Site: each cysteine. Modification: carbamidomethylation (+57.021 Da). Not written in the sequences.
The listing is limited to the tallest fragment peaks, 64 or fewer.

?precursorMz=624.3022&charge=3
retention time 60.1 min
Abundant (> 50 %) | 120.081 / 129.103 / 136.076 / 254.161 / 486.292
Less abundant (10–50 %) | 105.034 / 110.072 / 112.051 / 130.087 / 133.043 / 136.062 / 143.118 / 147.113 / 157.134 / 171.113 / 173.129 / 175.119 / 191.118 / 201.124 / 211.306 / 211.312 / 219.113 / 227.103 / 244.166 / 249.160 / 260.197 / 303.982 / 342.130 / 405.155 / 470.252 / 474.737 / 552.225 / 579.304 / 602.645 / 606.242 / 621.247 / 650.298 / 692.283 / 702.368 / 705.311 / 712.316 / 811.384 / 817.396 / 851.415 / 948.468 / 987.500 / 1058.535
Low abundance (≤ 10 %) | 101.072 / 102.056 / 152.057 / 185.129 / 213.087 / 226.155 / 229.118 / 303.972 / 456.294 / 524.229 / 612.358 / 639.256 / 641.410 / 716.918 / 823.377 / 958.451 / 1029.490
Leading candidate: LYGGVCYAGIDTDPELK
Assignment confidence: 0.99
PTMs: only the fixed ones
Formula: C83H127N19O28S
Explained intensity: 33%
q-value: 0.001
Measured neutral mass: 1869.885 Da
Order not shown by the fragments: L1-C6, G9-I10, T12-D13, P14-E15
Fragment annotation:
* 102.056 = imm(E)
* 129.103 = y_1-18
* 130.087 = y_1-17
* 133.043 = imm(C(cam))
* 136.076 = imm(Y)
* 147.113 = y_1
* 249.160 = a_2
* 260.197 = y_2
* 342.130 = internal-DPE
* 486.292 = y_4
* 650.298 = b_6
* 702.368 = y_6
* 817.396 = y_7
* 987.500 = y_9
* 1058.535 = y_10

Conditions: Source organism: Mus musculus. Recorded for this sample: material: brain hemisphere dissociated cells; genotype: wild type (R6/2 littermate); treatment: UV cross-linked (254 nm); extract: oligo(dT) pull-down of RNA-bound peptides; method: Q Exactive HF, C18 nanoLC, DDA. The digest was prepared with trypsin. Ions fragmented via HCD.